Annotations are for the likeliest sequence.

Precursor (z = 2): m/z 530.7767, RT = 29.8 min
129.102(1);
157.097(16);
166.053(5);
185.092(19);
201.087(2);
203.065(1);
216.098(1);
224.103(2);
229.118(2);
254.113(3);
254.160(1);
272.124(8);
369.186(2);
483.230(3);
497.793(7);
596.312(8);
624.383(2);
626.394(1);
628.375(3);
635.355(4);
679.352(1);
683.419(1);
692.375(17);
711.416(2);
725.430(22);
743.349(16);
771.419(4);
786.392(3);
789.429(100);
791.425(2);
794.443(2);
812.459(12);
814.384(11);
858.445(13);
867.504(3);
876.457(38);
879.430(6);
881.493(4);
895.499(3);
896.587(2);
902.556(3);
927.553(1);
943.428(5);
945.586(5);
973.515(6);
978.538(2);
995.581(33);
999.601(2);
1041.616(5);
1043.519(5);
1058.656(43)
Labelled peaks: y1 +M[+15.9949] = 166.053, y5 = 635.355, y6 +G = 692.375, y7 +P = 789.429, y8 +S = 876.457, y9 +P = 973.515, b2 +SP = 185.092, b3 +S = 272.124, b9 = 895.499, y6-CH4SO = 628.375, y7-CH4SO = 725.430, y7-H2O = 771.419, y8-CH4SO = 812.459, y8-H2O = 858.445, b3-H2O = 254.113, a2 = 157.097, a9 = 867.504, internal PGIRSI = 624.383
Peptide candidates:
1) SPSPGIRSIM[+15.9949] | 99%
Calculated monoisotopic mass: 1059.5383 Da | Intensity explained: 59% | Cleavages seen: 6 of 9 | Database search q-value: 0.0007 | Source protein: Transmembrane protein 62 (TMEM62, Q0P6H9) | Protein positions: 238-247 | Protein's organism: Homo sapiens | Observed mass: 1059.539 Da | Residues the ladder does not order: I6-I9
Likely also present: RPNDIM[+15.9949]AEV [z=2] - b2 = 254.160, b4 = 483.230, b5 = 596.312, b6 = 743.349, b7 = 814.384, b8 = 943.428

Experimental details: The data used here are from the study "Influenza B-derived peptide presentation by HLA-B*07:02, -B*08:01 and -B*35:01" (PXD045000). Species of origin: Homo sapiens. The sample: strain: C1R.B*07:02; material: B-lymphoblastoid cells; genotype: transfected with HLA-B*07:02; treatment: uninfected; extract: HLA class I peptides immunopurified with W6/32 antibody; fraction: pool 7. The peptides were analyzed without enzymatic digestion. The measurements were made on Q Exactive.